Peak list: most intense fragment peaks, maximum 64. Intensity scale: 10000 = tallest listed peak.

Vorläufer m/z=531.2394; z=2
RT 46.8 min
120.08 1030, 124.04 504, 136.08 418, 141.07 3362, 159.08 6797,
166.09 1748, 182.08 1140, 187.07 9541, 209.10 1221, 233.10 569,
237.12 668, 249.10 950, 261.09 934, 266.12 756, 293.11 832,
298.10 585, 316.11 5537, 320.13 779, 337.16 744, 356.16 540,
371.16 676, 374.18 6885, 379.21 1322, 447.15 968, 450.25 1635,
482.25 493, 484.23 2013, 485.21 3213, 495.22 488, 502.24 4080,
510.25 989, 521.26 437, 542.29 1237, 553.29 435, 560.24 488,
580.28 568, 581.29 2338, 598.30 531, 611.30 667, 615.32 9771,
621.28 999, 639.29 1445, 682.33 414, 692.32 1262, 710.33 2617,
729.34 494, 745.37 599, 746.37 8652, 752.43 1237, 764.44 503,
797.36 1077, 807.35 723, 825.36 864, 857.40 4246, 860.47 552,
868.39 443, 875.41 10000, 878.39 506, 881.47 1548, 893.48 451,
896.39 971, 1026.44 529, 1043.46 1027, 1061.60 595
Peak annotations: y(1) at 166.09; y(2) at 237.12; y(3) at 374.18; y(4) at 502.24; y(5) at 615.32; y(6) at 746.37; y(7) at 875.41; b(2) at 187.07; b(3) at 316.11; b(4) at 447.15; b(5) at 560.24; b(7) at 825.36; b(8) at 896.39; y(4)-H2O at 484.23; y(4)-NH3 at 485.21; y(6)-NH3 at 729.34; y(7)-H2O at 857.40; b(3)-H2O at 298.10; b(7)-H2O at 807.35; b(8)-H2O at 878.39; a(2) at 159.08; a(7) at 797.36; a(8) at 868.39; int(HA) at 209.10; int(EM-CO) at 233.10; int(EM) at 261.09; int(QH) at 266.12; int(QHA) at 337.16; int(LQH) at 379.21; int(LQHA) at 450.25; int(MLQH) at 510.25; F immonium at 120.08
Candidate: GEEMLQHAF 0.99
Mods: none
Formula: C46H68N12O15S
Matched intensity: 75%
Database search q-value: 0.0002
Species: Homo sapiens
Measured neutral mass: 1060.464 Da
Order not shown by the fragments: G1-E2

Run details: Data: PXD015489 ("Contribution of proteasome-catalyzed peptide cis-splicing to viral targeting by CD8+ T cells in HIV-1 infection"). The material is from Homo sapiens. Recorded for this sample: strain: C8166; material: T cell line cells; treatment: uninfected; extract: HLA class I-bound peptides (W6/32 immunoprecipitation). These are peptides measured without any protease digest. The measurements were made on Orbitrap Fusion Lumos.